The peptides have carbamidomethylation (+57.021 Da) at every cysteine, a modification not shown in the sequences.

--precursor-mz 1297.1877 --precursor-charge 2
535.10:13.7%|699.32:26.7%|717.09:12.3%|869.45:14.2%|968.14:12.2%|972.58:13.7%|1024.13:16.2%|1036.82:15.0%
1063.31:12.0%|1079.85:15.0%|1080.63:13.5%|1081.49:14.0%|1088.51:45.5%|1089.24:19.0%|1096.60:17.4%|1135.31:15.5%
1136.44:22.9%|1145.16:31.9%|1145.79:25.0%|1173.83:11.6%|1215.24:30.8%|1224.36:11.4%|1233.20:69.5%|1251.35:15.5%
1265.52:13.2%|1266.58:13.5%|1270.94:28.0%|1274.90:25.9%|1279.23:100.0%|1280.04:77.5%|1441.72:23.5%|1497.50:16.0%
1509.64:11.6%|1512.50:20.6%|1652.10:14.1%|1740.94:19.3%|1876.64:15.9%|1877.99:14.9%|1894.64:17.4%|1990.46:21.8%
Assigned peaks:
717.09: y7
968.14: y9
1081.49: y10
1497.50: y14
1894.64: y18
699.32: b6
869.45: b8
1096.60: b10
1441.72: b13
1512.50: b14
1876.64: b17
1024.13: b19^2+
1088.51: b20^2+
1145.16: b21^2+
1215.24: b23-H2O^2+
1063.31: y10-H2O or y20^2+
Suggested sequence: IRAQTEGINISEEALNHLGEIGTK (99%)
PTMs: none
Monoisotopic mass: 2592.3507 Da
Cleavages seen: 10 of 23
Organism: Homo sapiens
Neutral mass: 2592.361 Da
Order not shown by the fragments: I1-E6, G7-I8, N9-I10, S11-E13, N16-H17, L18-G19, G22-K24

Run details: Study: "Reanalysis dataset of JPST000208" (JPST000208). The sample originates from Homo sapiens. Sample conditions: material: cultured cells; health: colorectal cancer; mixed cell lines: SW480 (non-metastatic) and SW620 (metastatic). Peptides were generated by digestion with trypsin. Instrument of acquisition: LTQ Orbitrap Velos. Fragments were measured at unit resolution, so match them within 0.5 m/z.